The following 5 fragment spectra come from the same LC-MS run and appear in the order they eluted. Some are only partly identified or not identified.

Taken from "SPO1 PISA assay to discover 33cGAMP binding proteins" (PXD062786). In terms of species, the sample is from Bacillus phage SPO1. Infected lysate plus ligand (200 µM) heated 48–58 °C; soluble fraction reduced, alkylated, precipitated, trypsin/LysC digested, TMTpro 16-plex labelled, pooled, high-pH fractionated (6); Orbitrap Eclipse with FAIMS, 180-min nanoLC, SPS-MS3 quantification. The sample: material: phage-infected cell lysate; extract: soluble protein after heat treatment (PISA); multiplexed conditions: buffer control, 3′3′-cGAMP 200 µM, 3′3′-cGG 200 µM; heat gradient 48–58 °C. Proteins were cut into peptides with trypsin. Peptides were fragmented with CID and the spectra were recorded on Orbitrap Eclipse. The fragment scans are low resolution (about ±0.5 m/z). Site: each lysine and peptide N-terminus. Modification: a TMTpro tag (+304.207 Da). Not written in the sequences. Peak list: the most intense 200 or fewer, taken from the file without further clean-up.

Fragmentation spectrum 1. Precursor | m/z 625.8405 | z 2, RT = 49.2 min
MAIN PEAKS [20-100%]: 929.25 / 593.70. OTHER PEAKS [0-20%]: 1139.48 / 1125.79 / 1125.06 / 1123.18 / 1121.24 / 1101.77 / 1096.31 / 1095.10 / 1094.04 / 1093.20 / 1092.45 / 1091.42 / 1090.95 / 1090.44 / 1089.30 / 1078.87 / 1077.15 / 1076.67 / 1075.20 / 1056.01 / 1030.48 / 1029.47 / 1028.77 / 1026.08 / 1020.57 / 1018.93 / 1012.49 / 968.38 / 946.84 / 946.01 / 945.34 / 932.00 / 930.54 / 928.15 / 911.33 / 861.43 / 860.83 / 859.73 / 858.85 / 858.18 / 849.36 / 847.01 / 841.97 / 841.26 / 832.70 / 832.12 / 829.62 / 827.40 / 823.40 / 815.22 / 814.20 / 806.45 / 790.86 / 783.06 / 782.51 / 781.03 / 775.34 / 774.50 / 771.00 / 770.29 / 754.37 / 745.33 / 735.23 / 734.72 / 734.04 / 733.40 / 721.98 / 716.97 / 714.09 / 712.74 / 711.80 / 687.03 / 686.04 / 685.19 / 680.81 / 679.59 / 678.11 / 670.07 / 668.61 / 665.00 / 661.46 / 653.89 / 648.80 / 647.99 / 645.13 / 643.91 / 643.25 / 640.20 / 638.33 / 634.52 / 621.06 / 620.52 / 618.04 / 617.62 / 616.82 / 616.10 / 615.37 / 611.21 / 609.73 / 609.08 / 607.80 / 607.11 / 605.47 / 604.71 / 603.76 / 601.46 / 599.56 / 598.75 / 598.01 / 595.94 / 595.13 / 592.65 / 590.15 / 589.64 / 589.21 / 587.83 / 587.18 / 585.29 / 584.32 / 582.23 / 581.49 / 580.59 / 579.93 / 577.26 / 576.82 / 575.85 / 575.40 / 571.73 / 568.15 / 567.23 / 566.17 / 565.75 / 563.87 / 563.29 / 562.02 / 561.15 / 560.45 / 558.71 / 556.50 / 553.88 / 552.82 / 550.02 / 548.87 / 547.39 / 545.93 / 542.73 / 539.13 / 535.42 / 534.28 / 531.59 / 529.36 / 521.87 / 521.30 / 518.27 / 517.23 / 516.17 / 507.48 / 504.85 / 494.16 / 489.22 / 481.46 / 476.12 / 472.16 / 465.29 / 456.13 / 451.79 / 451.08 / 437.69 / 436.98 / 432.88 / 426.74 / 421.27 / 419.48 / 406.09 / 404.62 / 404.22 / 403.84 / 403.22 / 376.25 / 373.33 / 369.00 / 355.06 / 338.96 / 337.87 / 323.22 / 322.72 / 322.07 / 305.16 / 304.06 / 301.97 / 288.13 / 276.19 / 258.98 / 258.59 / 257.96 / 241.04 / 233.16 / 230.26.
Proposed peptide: VIPAEDM(ox)R (confidence 65%)
Observed mass: 1249.666 Da
Marked peaks:
mz,ion
322.07,y2
404.22,b1
517.23,b2
518.27,b2 isotope
616.82,parent-H2O++
814.20,b5
815.22,b5 isotope
847.01,y7
929.25,b6

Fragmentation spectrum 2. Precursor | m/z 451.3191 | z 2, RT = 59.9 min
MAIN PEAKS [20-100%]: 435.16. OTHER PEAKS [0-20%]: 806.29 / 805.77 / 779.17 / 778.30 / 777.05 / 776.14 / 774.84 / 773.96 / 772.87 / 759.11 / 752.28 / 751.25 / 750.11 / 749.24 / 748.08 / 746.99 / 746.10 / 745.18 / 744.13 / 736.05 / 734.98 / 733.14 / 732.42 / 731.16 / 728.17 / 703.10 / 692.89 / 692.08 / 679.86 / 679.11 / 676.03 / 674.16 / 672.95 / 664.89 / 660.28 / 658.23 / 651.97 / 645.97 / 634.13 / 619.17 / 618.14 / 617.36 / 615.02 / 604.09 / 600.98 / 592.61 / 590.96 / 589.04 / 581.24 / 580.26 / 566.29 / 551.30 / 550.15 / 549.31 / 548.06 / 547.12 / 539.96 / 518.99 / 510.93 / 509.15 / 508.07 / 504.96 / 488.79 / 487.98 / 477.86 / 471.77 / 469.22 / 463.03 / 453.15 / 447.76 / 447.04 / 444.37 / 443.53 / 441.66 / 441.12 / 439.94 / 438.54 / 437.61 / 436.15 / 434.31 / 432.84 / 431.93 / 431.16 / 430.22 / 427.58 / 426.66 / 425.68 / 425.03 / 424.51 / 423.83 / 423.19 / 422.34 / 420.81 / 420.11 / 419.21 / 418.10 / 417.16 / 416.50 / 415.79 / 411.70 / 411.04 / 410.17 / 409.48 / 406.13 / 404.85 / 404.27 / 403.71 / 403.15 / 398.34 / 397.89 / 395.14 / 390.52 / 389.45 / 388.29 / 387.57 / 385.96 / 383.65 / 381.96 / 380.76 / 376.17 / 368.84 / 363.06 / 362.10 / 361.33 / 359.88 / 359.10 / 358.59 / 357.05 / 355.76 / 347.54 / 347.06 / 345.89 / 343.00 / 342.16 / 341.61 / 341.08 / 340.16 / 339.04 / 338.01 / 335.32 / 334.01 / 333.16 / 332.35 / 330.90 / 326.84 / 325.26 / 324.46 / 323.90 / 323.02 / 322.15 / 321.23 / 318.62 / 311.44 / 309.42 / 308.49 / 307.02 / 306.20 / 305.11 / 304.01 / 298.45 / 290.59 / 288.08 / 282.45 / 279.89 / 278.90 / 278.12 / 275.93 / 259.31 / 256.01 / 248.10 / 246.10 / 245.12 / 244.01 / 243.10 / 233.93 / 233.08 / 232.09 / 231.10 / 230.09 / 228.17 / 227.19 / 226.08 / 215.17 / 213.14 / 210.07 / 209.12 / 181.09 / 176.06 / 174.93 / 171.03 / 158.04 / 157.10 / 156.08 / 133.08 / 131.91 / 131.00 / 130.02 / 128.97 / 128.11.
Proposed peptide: no reliable match
Observed mass: 900.624 Da

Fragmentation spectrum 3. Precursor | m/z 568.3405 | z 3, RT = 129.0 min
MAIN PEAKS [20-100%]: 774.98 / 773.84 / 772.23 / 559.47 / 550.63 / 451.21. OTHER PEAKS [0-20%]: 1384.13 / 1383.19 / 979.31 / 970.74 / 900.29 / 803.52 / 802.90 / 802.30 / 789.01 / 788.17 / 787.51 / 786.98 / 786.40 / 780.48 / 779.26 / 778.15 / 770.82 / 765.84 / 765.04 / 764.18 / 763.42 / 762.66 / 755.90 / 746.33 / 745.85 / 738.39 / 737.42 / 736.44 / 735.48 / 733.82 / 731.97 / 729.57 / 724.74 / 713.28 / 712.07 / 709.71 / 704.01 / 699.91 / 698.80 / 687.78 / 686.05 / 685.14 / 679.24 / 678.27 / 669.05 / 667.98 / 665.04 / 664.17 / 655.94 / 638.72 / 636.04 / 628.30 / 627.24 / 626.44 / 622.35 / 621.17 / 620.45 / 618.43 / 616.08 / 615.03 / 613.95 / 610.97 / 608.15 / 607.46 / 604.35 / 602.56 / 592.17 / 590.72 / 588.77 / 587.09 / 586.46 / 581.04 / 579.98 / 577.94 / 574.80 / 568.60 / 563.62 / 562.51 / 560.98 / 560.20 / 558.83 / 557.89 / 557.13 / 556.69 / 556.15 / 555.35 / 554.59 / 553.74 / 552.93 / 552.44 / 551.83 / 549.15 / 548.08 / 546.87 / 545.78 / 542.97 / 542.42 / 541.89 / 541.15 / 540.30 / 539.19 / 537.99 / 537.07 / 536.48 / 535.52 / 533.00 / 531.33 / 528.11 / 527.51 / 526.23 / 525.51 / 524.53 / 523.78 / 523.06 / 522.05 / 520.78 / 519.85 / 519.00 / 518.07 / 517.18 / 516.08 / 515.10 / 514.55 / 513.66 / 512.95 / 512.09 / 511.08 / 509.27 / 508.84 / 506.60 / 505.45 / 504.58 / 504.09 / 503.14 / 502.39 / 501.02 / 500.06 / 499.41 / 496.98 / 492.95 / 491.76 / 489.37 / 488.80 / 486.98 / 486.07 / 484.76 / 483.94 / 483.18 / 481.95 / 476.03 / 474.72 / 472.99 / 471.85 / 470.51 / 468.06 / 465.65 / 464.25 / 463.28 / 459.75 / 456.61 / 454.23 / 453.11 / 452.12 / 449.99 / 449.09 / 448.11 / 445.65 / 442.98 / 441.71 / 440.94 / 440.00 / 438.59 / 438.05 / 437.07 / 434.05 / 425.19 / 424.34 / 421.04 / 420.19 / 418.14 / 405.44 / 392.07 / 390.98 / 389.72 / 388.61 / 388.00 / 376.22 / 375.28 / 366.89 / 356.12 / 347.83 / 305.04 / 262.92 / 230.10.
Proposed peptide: unassigned
Observed mass: 1702.000 Da

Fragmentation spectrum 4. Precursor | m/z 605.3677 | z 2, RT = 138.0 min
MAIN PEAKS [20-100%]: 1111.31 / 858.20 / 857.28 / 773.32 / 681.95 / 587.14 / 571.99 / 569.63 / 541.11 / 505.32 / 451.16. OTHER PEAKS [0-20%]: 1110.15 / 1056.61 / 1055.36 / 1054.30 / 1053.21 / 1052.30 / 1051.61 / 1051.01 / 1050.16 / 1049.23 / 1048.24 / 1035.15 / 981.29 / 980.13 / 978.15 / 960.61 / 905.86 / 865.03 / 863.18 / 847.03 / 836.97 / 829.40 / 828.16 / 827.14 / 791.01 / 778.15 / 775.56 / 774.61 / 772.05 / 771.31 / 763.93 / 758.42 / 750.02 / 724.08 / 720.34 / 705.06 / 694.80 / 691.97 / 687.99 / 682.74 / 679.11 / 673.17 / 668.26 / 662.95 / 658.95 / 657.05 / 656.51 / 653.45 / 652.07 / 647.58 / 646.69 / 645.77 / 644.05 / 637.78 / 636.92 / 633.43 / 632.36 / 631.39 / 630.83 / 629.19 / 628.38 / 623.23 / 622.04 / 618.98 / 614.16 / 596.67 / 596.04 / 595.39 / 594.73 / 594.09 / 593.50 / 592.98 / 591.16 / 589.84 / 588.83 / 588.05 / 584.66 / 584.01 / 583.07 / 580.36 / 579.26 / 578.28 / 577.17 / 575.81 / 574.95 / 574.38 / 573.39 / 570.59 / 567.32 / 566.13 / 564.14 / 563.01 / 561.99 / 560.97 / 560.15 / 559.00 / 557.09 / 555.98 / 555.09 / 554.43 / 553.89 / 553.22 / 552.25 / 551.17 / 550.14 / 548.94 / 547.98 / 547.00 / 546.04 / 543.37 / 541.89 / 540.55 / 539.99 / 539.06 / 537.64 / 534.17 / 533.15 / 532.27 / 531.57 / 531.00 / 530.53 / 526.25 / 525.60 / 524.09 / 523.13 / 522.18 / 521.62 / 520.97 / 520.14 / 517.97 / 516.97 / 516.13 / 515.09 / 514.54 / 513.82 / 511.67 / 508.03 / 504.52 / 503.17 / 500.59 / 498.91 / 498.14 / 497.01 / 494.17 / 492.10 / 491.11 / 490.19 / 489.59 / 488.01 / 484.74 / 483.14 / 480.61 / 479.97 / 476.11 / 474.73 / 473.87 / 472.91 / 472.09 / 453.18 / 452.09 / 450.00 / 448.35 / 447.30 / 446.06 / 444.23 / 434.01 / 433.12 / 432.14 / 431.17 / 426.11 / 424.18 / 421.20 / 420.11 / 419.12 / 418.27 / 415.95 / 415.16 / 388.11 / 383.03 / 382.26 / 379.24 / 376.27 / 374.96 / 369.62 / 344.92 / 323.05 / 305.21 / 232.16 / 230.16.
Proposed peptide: no reliable match
Observed mass: 1208.721 Da

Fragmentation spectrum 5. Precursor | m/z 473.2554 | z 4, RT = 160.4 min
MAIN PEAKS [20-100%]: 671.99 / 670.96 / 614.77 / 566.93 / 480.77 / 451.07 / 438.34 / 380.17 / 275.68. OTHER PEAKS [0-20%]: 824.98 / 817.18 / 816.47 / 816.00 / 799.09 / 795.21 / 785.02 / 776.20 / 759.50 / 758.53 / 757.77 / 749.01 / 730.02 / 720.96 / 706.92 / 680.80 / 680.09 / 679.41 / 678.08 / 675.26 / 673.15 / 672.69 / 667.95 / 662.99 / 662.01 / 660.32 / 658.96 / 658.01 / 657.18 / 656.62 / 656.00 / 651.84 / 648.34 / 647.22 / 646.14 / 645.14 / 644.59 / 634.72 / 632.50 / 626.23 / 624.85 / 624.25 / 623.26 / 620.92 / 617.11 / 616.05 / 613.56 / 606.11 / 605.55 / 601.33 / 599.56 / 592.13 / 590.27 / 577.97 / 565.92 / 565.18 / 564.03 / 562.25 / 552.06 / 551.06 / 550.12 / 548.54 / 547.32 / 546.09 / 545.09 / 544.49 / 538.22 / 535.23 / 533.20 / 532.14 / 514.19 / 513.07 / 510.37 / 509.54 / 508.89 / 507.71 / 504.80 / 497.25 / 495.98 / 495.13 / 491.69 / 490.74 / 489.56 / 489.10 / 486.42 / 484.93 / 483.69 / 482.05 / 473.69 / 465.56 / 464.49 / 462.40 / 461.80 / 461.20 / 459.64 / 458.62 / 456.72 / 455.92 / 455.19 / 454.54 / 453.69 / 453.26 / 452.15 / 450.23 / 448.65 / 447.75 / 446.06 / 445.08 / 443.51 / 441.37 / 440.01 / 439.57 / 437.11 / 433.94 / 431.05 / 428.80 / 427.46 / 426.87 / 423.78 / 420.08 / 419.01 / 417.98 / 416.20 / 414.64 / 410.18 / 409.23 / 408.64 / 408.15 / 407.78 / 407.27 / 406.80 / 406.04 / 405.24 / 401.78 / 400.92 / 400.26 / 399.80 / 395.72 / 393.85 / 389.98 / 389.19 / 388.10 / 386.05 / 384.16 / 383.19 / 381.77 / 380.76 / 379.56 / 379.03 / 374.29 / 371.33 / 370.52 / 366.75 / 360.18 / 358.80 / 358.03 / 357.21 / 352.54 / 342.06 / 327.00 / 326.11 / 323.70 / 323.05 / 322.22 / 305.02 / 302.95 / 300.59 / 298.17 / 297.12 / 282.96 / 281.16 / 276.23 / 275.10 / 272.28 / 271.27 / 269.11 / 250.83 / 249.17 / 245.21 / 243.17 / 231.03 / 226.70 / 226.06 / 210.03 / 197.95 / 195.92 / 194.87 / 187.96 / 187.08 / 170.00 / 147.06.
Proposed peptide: unassigned
Observed mass: 1888.992 Da